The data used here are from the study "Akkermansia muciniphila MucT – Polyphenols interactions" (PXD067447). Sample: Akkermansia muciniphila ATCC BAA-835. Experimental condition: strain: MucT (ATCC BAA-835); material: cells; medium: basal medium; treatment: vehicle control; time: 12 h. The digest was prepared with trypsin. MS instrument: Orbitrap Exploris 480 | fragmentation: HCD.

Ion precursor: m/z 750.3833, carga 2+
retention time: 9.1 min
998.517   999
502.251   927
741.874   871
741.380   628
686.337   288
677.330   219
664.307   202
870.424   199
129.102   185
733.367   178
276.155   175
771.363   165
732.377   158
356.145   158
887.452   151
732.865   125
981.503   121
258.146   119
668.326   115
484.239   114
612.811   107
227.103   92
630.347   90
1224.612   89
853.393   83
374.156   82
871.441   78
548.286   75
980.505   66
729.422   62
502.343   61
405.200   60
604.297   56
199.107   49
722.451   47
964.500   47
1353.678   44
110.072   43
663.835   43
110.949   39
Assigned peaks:
y2: 276.155
y3: 405.200
y4: 502.251
y5: 630.347
y6: 729.422
b6: 771.363
b7: 870.424
b8: 998.517
b9++: 548.286
b10: 1224.612
b10++: 612.811
b11: 1353.678
b11++: 677.330
y1-H2O: 129.102
y2-H2O: 258.146
y4-H2O: 484.239
b7-NH3: 853.393
b8-H2O: 980.505
b8-NH3: 981.503
b10-NH3++: 604.297
b11-H2O++: 668.326
prec-H2O++: 741.380
prec-NH3++: 741.874
internal-PE-CO: 199.107
internal-PE: 227.103
internal-PEE: 356.145
First choice: QWNRGEVKPEEK (99%)
Error: -0.5 ppm
Share of listed intensity explained: 79%
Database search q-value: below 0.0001
Protein match: threonine ammonia-lyase (Amuc_0585, B2UPE5)
Residues: 314-325
Order taken from the database: Q1-E6